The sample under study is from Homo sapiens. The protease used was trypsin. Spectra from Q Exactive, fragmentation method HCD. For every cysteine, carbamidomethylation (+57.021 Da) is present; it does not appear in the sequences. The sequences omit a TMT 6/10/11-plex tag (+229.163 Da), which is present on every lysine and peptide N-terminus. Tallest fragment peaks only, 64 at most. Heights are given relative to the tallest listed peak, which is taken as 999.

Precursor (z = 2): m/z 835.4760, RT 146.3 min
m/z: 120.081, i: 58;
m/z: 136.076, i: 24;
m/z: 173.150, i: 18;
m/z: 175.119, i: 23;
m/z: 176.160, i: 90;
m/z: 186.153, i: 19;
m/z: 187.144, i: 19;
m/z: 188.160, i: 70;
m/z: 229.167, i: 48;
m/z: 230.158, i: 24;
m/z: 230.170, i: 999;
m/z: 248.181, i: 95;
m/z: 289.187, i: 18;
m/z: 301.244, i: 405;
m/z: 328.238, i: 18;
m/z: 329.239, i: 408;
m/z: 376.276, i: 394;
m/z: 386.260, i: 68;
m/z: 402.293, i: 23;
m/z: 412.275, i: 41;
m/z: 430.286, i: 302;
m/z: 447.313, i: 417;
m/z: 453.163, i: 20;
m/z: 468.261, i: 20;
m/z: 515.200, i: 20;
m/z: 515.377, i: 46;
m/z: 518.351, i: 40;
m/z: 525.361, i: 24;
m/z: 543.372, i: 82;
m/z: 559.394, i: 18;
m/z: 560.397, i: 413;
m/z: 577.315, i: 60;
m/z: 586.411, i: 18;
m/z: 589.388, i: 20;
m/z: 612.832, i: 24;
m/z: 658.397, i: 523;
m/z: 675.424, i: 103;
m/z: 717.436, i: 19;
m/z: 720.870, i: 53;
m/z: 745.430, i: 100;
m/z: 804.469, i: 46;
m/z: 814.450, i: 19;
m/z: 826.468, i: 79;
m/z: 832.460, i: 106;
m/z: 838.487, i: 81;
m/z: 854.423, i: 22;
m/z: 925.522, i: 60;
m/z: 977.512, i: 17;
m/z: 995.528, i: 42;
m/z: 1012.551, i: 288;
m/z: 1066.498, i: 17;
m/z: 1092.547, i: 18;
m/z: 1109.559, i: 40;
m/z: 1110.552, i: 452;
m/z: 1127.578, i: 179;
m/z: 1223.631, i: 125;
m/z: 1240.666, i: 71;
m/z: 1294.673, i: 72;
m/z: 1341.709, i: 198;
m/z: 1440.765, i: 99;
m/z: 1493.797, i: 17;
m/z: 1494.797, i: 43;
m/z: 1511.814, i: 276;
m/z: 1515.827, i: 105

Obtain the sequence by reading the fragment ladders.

The precursor appears at m/z 835.4760 with charge 2+; its neutral mass is 1668.937 Da.

y series (read from the C-terminus; start 19.018, water plus a proton):
y1 376.276: +357.258 = K(+229.16)
y2 447.313: +71.037 = A
y3 560.397: +113.084 = L/I
y4 675.424: +115.027 = D
y5 838.487: +163.063 = Y
y6 925.522: +87.035 = S
y7 1012.551: +87.029 = S
y8 1127.578: +115.027 = D
y9 1240.666: +113.088 = L/I
y10 1341.709: +101.043 = T
Intact peptide (MH+) less the final y ion: 328.24 = V with the terminal +229.16

We read the b series from the N-terminus, starting from a proton (1.007):
b1 329.239: +328.232 = V with the terminal +229.16
b2 430.286: +101.047 = T
b3 543.372: +113.086 = L/I
b4 658.397: +115.025 = D
b5 745.430: +87.033 = S
b6 832.460: +87.030 = S
b7 995.528: +163.068 = Y
b8 1110.552: +115.024 = D
b9 1223.631: +113.079 = L/I
b10 1294.673: +71.042 = A
Final b -> MH+ less water: 357.26 = K(+229.16)

The matched peptide reads VTIDSSYDIAK and has a calculated mass of 1668.934 Da. These steps cannot tell L from I.

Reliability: 0.99
Ion assignments:
376.276,y1+
447.313,y2+
560.397,y3+
675.424,y4+
838.487,y5+
925.522,y6+
1012.551,y7+
1127.578,y8+
1240.666,y9+
1341.709,y10+
329.239,b1+
430.286,b2+
543.372,b3+
658.397,b4+
745.430,b5+
832.460,b6+
995.528,b7+
1110.552,b8+
1223.631,b9+
1294.673,b10+
1109.559,y8-H2O+
412.275,b2-H2O+
525.361,b3-H2O+
814.450,b6-H2O+
977.512,b7-H2O+
1092.547,b8-H2O+
301.244,a1+
402.293,a2+
515.377,a3+
717.436,a5+
804.469,a6+
826.468,precursor-H2O++
453.163,int DSSY
136.076,imm. Y
230.170,cleaved tag